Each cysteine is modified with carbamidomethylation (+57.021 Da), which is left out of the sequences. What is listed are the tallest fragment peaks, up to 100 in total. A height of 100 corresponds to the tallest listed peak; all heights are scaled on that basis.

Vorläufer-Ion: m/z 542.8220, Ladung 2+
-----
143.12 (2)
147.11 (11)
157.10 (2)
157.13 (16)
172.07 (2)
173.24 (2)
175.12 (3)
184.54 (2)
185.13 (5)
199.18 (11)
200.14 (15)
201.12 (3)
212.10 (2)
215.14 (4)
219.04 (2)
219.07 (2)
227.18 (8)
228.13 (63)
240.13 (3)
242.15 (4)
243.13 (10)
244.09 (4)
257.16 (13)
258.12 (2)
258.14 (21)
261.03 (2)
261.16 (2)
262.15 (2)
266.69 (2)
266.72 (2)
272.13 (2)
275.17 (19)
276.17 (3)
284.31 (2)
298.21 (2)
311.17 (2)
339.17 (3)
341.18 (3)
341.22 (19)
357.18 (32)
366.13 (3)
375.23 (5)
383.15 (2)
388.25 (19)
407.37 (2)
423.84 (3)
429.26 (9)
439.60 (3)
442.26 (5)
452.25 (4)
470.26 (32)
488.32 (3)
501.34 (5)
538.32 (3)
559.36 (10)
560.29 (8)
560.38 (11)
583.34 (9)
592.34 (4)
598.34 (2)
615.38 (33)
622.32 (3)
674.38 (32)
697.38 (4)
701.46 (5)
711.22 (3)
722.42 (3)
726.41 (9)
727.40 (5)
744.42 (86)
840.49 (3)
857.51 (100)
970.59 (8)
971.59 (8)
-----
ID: [Carbamyl]-AIIENLIQK
Estimated confidence: confident
Other candidates: none found
Monoisotopic mass: 1083.6288 Da | Matched intensity: 75% | Bond coverage: 8 of 8 | Organism: Homo sapiens | Observed mass: 1083.629 Da
Fragment assignments:
147.11: y1
275.17: y2
388.25: y3
501.34: y4
615.38: y5
744.42: y6
857.51: y7
429.26: y7++
970.59: y8
228.13: b2
341.22: b3
470.26: b4
697.38: b6
257.16: y2-H2O
258.14: y2-NH3
726.41: y6-H2O
727.40: y6-NH3
452.25: b4-H2O
200.14: a2
442.26: a4
199.18: int II-CO
215.14: int IE-CO
227.18: int II
242.15: int IQ
243.13: int IE
244.09: int EN
339.17: int IEN-H2O
357.18: int IEN
971.59: y8 13C

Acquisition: The sample is from Homo sapiens. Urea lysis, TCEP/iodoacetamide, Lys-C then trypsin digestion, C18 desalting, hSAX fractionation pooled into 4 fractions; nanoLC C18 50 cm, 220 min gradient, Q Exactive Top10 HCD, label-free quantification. Experimental condition: strain: NB4; material: cells; medium: RPMI-1640; method: label-free nanoLC-MS/MS, Q Exactive, Top10 HCD. The protease used was trypsin. Spectra were acquired by HCD fragmentation.